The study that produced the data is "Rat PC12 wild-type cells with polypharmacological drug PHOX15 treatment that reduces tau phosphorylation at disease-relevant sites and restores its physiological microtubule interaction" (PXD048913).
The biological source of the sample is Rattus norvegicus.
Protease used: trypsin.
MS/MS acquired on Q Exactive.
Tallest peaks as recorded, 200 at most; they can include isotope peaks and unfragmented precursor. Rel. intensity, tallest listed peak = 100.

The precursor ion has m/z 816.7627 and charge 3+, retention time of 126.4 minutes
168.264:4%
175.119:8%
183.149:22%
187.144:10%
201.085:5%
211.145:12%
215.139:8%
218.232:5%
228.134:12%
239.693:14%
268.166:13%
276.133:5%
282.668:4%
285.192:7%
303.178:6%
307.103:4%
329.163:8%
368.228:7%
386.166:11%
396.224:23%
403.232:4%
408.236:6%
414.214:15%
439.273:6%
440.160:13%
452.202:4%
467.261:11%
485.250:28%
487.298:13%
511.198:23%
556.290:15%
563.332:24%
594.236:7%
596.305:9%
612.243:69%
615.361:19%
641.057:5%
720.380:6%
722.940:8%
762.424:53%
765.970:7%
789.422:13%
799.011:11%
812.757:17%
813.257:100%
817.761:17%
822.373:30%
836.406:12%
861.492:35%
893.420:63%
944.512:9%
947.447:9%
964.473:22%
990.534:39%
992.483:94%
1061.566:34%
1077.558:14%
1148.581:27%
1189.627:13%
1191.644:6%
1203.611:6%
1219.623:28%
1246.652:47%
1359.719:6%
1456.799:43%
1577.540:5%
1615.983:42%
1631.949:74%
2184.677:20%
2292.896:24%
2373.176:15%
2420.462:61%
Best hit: (ac)-MEHATPLAVPLGQAEVFQALQR
Chance of being right: 99%
Theoretical neutral mass: 2447.2631 Da | Error: +1.3 ppm | Explained intensity: 50% | Bonds covered: 17 of 21 | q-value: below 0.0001 | Precursor neutral mass: 2447.266 Da | Order not shown by the fragments: M1-H3, P6-L7, A19-L20
Explained peaks: 175.119 y1, 303.178 y2, 487.298 y4, 615.361 y5, 762.424 y6, 861.492 y7, 990.534 y8, 1061.566 y9, 1189.627 y10, 1246.652 y11, 1359.719 y12, 1456.799 y13, 440.160 b3, 511.198 b4, 612.243 b5, 822.373 b7, 893.420 b8, 992.483 b9, 720.380 y13-NH3^2, 594.236 b5-H2O, 183.149 internal PL-CO, 201.085 internal AE, 211.145 internal PL, 268.166 internal AVP, 276.133 internal FQ, 386.166 internal GQAE, 396.224 internal PLGQ, 467.261 internal PLGQA, 596.305 internal PLGQAE